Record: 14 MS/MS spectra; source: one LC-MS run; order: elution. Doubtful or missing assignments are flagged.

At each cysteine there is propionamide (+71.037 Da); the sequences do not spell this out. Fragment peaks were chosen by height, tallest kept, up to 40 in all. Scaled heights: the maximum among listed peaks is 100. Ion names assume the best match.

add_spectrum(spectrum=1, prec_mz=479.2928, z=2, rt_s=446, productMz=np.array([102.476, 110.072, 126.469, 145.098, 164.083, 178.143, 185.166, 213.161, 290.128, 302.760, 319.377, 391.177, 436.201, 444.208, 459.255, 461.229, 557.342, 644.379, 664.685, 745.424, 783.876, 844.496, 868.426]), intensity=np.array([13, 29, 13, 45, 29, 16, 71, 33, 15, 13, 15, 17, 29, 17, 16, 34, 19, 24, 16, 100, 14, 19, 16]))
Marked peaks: {"y5": 557.342, "y6 +S": 644.379, "y7 +T": 745.424, "y8 +V": 844.496, "b2 +IV": 213.161, "a2": 185.166}
Possible sequences:
1. IVTSPQGKK - probable, 90%
Modified residues: none | Molecular formula: C42H76N12O13 | Precursor error: +5.8 ppm | Stretches of unproven order: P5-K9

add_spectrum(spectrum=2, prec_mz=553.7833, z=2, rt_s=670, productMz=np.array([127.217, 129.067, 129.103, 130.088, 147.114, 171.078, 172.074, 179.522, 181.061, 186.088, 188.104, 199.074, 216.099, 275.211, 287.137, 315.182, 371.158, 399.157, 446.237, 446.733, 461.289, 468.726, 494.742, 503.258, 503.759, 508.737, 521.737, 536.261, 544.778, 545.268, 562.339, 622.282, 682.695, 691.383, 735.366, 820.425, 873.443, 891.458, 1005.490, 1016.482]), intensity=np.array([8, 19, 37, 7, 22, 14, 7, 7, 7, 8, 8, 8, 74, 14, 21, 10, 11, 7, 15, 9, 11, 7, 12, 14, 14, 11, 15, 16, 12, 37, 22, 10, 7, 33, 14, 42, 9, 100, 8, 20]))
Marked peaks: no ion series assigned
Possible sequences: unassigned

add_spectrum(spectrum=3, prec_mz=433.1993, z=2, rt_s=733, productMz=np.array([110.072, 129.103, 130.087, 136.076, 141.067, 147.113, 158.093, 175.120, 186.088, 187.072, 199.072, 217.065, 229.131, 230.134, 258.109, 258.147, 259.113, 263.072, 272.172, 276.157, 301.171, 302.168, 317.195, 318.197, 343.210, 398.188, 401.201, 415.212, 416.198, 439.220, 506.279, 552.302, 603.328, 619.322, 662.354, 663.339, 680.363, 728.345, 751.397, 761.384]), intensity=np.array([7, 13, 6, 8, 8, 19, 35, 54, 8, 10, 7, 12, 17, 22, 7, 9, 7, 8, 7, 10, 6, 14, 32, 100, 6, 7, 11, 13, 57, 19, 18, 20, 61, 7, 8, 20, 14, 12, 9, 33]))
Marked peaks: {"y1 +R": 175.120, "y2 +P": 272.172, "y3 +A": 343.210, "y4 +Y": 506.279, "y5 +P": 603.328, "y5++": 302.168, "b2 +M[Oxidation]D": 263.072, "y1-NH3": 158.093, "b2-CH4SO": 199.072, "precursor-CH4SO++": 401.201, "immonium Y": 136.076}
Possible sequences:
1. M[Oxidation]DPYAPR - probable, 85%
Modified residues: oxidation on M1 | Molecular formula: C37H56N10O12S | Precursor error: +4.7 ppm | Stretches of unproven order: M1-D2

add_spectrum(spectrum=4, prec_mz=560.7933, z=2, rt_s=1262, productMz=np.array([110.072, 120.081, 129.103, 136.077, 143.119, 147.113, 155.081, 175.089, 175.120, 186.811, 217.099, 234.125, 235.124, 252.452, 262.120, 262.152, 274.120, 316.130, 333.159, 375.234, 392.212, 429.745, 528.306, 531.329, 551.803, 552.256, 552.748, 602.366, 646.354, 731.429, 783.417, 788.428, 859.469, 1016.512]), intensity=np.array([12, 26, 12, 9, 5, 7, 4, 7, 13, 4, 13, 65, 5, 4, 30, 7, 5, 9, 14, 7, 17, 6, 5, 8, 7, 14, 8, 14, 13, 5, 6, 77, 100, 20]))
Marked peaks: {"y1 +R": 175.120, "y2 +S": 262.152, "y3 +I": 375.234, "y5 +QV": 602.366, "y7 +GE": 788.428, "y8 +A": 859.469, "b2 +NF": 262.120, "b3 +A": 333.159, "b3-NH3": 316.130, "a2": 234.125, "immonium F": 120.081}
Possible sequences:
1. NFAGEQVISR - probable, 90%
Modified residues: none | Molecular formula: C48H77N15O16 | Precursor error: +4.3 ppm | Stretches of unproven order: N1-F2, G4-E5, Q6-V7

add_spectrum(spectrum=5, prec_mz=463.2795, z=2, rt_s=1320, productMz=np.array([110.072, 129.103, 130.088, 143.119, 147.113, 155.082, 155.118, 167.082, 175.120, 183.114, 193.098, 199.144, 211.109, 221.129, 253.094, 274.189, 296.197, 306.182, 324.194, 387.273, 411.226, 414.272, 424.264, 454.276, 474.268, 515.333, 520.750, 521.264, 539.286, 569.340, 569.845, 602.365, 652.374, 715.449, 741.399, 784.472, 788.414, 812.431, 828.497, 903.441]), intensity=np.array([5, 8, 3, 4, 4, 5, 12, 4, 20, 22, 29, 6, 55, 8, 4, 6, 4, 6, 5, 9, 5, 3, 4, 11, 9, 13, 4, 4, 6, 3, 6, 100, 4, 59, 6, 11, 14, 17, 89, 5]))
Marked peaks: no ion series assigned
Possible sequences: no peptide assigned

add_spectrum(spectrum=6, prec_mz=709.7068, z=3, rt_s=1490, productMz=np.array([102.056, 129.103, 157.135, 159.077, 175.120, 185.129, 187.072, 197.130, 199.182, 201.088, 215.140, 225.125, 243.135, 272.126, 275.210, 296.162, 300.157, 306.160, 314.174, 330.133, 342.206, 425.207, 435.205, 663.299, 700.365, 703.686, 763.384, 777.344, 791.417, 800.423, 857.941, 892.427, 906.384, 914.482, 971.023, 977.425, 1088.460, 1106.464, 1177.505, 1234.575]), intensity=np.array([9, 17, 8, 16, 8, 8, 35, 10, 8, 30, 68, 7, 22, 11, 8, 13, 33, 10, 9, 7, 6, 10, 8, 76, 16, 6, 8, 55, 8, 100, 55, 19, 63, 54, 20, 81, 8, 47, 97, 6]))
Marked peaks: {"y2 +KK": 275.210, "y13++": 800.423, "y14++ +D": 857.941, "y15++ +L": 914.482, "y16++ +L": 971.023, "b2 +DA": 187.072, "b3 +L": 300.157, "y1-H2O": 129.103, "y13-H2O++": 791.417, "a2": 159.077, "int. LLD": 342.206, "immonium E": 102.056}
Possible sequences:
1. DALLDPQEREELTDQVKK - probable, 90%
Modified residues: none | Molecular formula: C90H151N25O34 | Precursor error: +6.1 ppm | Stretches of unproven order: D1-A2, P6-V16
Another precursor seems to contribute: EIAEAENPMEMR, charge 2, m/z 710.32; its peaks: y1 175.120, b2 243.135, y2 306.160, b3 314.174, y3 435.205, y5 663.299, y6 777.344, y7 906.384, y8 977.425, y9 1106.464, y10 1177.505

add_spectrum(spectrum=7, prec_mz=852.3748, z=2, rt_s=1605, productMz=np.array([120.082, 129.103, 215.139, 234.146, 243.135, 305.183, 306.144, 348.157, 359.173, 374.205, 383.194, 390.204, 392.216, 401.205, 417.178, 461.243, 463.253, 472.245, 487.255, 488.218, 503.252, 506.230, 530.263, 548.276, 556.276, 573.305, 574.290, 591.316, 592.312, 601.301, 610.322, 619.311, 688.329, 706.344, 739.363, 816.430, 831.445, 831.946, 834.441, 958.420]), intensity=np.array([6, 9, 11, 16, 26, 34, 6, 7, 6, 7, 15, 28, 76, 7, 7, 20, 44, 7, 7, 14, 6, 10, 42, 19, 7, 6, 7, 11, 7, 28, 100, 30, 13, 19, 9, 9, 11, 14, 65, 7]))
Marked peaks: no ion series assigned
Possible sequences: none found

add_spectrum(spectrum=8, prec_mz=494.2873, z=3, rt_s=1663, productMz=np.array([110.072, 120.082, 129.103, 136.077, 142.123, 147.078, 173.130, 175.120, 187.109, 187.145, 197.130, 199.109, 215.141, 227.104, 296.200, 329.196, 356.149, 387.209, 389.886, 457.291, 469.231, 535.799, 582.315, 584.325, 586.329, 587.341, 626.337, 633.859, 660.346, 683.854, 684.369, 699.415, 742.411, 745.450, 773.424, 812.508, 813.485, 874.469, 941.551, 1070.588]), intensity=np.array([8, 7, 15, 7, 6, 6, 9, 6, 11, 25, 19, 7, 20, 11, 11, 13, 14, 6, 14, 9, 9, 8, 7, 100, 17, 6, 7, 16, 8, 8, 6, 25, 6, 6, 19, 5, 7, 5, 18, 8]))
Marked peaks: {"y1 +R": 175.120, "y3 +PG": 329.196, "y8": 941.551, "y9 +E": 1070.588, "y9++": 535.799, "y10++ +P": 584.325, "y10+++": 389.886, "y11++ +V": 633.859, "b2 +LT": 215.141, "b2-H2O": 197.130, "b3-H2O": 296.200, "a2": 187.145, "int. PE-CO": 199.109, "int. PE": 227.104}
Possible sequences:
1. LTVPESILEK[Acetyl]PGR - confident, 99%
Modified residues: acetylation on K10 | Molecular formula: C66H113N17O21 | Precursor error: +7.0 ppm | Stretches of unproven order: L1-T2, S6-K10, P11-G12

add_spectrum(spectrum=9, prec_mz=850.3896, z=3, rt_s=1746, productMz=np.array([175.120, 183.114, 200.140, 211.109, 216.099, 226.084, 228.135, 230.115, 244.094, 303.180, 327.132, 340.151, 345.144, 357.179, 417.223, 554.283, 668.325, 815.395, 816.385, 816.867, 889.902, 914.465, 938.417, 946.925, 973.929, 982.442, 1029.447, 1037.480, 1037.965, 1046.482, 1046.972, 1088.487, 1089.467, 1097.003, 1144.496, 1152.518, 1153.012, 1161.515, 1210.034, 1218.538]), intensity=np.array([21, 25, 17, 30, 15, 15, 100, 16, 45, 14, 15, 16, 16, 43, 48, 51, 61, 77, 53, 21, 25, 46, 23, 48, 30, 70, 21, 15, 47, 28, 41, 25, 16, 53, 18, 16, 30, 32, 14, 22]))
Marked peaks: no ion series assigned
Possible sequences: no reliable match

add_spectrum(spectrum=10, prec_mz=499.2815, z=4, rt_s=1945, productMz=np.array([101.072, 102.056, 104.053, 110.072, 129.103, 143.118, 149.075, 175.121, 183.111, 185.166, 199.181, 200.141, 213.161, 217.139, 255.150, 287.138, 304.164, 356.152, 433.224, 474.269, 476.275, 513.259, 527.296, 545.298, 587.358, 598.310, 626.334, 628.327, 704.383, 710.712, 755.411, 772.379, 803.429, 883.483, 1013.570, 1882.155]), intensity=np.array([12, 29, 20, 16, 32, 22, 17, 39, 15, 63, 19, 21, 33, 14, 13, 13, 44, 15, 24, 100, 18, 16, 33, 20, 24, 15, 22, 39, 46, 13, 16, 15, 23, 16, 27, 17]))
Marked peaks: {"y1 +R": 175.121, "y2 +E": 304.164, "y4 +GI": 474.269, "y5 +I": 587.358, "y7 +TD": 803.429, "y9 +PL": 1013.570, "b2 +VL": 213.161, "b12++": 704.383, "y2-NH3": 287.138, "a2": 185.166, "immonium Q": 101.072, "immonium E": 102.056, "immonium M": 104.053, "immonium H": 110.072}
Possible sequences:
1. VLMQMLKHPLTDIGIER - probable, 90%
Modified residues: none | Molecular formula: C88H152N24O24S2 | Precursor error: +5.8 ppm | Stretches of unproven order: V1-L2, M3-H8, P9-L10, T11-D12, G14-I15

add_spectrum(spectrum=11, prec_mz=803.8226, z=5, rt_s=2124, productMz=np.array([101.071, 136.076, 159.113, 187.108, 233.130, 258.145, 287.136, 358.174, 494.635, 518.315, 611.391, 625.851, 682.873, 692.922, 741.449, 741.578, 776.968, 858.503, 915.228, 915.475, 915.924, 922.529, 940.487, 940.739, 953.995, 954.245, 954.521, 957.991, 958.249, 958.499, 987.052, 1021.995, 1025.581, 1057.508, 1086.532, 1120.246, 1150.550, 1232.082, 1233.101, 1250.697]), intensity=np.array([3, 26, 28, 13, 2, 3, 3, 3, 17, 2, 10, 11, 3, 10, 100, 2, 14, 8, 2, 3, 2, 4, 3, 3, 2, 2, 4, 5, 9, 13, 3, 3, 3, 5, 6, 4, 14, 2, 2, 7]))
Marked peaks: {"b2 +SV": 187.108, "b3 +A": 258.145, "b17++": 915.924, "b19++ +VL": 1021.995, "b21++ +EQ": 1150.550, "b22++ +Y": 1232.082, "a2": 159.113, "int. ATN": 287.136, "int. ATNA": 358.174, "immonium Q": 101.071, "immonium Y": 136.076}
Possible sequences:
1. SVATNALGEDYMKTHPDVLEQYAPYGLTK[Acetyl]PIPANLR - possible, 60%

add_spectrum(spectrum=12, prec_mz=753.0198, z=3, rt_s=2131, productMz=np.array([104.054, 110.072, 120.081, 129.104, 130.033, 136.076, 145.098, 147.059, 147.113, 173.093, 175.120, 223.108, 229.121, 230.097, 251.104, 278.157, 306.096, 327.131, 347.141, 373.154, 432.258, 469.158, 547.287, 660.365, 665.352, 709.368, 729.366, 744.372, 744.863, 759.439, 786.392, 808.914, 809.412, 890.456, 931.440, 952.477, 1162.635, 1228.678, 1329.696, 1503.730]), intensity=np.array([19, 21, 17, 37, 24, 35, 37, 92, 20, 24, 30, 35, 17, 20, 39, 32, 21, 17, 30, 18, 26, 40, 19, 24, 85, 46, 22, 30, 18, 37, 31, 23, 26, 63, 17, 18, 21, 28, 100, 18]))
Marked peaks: {"y1 +R": 175.120, "y3 +KE": 432.258, "y4 +D": 547.287, "y5 +L": 660.365, "y6 +V": 759.439, "y11": 1329.696, "y11++": 665.352, "y12 +C": 1503.730, "y13++ +I": 808.914, "y14++ +Y": 890.456, "b2 +TA": 173.093, "b3 +C": 347.141, "a2": 145.098, "int. DL": 229.121, "int. CM": 306.096, "int. PND": 327.131, "int. CMY": 469.158, "immonium M": 104.054, "immonium Y": 136.076, "y13++ M+1": 809.412}
Possible sequences:
1. TACMYICPNDLMVLDKER - probable, 90%
Modified residues: only the fixed ones | Molecular formula: C95H157N25O30S4 | Precursor error: -1.6 ppm | Stretches of unproven order: T1-A2, P8-M12, K16-E17

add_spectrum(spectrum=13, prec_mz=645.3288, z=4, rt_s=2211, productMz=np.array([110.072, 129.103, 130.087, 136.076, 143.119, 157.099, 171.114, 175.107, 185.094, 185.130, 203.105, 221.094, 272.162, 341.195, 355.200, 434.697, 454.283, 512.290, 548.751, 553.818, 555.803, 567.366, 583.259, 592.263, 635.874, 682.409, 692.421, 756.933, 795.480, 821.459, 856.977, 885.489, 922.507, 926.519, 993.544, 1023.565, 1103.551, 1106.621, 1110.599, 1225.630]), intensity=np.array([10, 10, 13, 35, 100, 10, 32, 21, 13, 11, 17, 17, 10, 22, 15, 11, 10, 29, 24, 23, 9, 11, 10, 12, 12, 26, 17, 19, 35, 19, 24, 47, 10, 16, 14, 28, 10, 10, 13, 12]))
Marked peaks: no ion series assigned
Possible sequences: no peptide assigned

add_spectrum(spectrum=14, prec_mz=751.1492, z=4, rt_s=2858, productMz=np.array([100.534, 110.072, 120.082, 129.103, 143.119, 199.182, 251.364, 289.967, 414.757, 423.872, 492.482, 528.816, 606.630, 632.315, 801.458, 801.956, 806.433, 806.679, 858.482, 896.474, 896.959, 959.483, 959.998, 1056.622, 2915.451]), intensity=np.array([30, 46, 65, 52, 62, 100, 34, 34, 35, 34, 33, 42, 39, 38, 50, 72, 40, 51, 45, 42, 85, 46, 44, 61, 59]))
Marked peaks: no ion series assigned
Possible sequences: no reliable match

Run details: Organism: Desulfofundulus sp. TPOSR. Sample conditions: strain: TPOSR (DSM 110707); genome: GCF_011393055.1; material: cells; treatment: lactate (20 mM) as electron donor; time: mid-exponential phase. The peptides result from digestion with trypsin. The fragmentation method was HCD, and the measurements were made on Orbitrap Exploris 480.